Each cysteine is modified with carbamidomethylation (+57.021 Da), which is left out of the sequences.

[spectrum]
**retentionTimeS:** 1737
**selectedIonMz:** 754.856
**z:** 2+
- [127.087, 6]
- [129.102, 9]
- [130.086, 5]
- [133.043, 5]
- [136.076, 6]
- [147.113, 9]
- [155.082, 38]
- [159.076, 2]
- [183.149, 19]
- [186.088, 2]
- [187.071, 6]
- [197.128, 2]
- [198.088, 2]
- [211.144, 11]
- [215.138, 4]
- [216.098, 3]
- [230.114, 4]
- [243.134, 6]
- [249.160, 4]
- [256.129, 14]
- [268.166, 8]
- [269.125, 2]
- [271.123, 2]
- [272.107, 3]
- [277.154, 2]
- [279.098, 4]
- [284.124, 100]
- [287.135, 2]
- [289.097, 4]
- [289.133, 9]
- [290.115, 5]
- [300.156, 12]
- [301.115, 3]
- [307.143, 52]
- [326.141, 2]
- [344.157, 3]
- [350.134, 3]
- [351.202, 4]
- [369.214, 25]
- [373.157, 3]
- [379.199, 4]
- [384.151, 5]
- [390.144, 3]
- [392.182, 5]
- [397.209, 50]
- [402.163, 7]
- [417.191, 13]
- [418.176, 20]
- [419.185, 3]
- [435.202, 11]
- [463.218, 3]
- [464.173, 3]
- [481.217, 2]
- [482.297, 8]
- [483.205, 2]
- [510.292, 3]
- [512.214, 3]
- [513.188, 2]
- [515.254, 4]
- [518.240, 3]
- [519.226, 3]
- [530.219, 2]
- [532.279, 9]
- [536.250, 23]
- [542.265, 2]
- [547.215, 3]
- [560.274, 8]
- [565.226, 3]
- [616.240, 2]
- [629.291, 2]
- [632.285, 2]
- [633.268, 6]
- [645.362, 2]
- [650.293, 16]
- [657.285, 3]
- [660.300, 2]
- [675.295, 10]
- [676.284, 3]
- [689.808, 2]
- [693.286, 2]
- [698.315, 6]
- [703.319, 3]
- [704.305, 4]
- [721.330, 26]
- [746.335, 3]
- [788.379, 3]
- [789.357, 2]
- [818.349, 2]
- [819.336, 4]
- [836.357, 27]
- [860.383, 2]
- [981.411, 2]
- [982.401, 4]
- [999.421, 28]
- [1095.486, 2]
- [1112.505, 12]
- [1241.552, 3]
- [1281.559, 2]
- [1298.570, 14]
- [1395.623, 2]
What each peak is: 127.087 int. PG-CO, 129.102 y1-H2O, 130.086 y1-NH3, 133.043 imm(C(cam)), 136.076 imm(Y), 147.113 y1, 155.082 int. PG, 159.076 int. GE-CO, 183.149 a2, 186.088 int. AN, 187.071 int. GE, 198.088 int. NT-H2O, 211.144 b2, 215.138 int. EL-CO, 216.098 int. NT, 230.114 int. TQ, 243.134 int. EL, 249.160 int. LY-CO, 268.166 b3, 269.125 int. ANT-H2O, 277.154 int. LY, 279.098 int. YD, 284.124 int. PGE, 287.135 int. ANT, 289.097 int. QC, 289.133 y2-H2O, 290.115 y2-NH3, 300.156 int. GEL, 301.115 int. DAN, 307.143 y2, 344.157 int. NTQ, 350.134 int. YDA, 369.214 a4, 379.199 b4-H2O, 390.144 int. TQC, 392.182 int. LYD, 397.209 b4, 402.163 int. DANT, 417.191 y3-H2O, 418.176 y3-NH3, 435.202 y3, 463.218 int. GELY, 482.297 a5, 510.292 b5, 518.240 y4-H2O, 519.226 y4-NH3, 536.250 y4, 560.274 int. PGELY, 632.285 y5-H2O, 633.268 y5-NH3, 650.293 y5, 675.295 int. PGELYD, 689.808 y12-NH3²⁺, 698.315 y12²⁺, 703.319 y6-H2O, 704.305 y6-NH3, 721.330 y6, 788.379 b7, 818.349 y7-H2O, 819.336 y7-NH3, 836.357 y7, 981.411 y8-H2O, 982.401 y8-NH3, 999.421 y8, 1095.486 y9-NH3, 1112.505 y9, 1241.552 y10, 1298.570 y11, 1395.623 y12
Possible identities:
1. LPGELYDANTQCK: 99%
PTMs: only the fixed ones; Elemental formula: C64H101N17O23S; Bonds covered: 12 of 12; Precursor neutral mass: 1507.697 Da; Order taken from the database: none

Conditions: Conditions of this sample: run type: standard. Tandem mass spectra were obtained by HCD. These are synthetic peptides, not a digest.